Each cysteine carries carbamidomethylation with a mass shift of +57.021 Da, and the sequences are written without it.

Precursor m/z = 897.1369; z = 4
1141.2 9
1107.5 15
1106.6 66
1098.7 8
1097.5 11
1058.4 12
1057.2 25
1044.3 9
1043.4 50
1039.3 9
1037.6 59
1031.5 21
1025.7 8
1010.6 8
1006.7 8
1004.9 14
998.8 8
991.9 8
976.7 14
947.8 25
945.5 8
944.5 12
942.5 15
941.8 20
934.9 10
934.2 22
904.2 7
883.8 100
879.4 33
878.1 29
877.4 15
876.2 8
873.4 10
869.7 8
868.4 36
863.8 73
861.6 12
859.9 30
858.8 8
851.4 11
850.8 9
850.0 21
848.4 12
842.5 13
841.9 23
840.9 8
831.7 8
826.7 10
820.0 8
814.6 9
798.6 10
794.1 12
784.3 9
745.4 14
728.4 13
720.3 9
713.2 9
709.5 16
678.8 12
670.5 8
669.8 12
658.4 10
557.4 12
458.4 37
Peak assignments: 458.4 y4; 557.4 y5; 658.4 y6; 745.4 y7; 859.9 y16^2; 991.9 b17^2; 1106.6 b19^2; 728.4 y7-NH3; 877.4 b7-H2O
First choice: WS[Phospho]PLDESELSQDEEAADQTGQEEDASTVPLTK
Estimated probability: 30%
Next best: WSPLDESELS[Phospho]QDEEAADQTGQEEDASTVPLTK, 20%; WSPLDES[Phospho]ELSQDEEAADQTGQEEDASTVPLTK, 10%
The site of the modification is ambiguous.
Neutral mass: 3584.518 Da

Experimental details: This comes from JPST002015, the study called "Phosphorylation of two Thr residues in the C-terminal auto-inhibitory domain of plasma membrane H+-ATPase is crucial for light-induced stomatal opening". Sampled organism(s): Arabidopsis thaliana. The proteins underwent trypsin digestion. Instrument: LTQ Orbitrap. Low-resolution MS/MS; allow 0.5 m/z on fragment masses.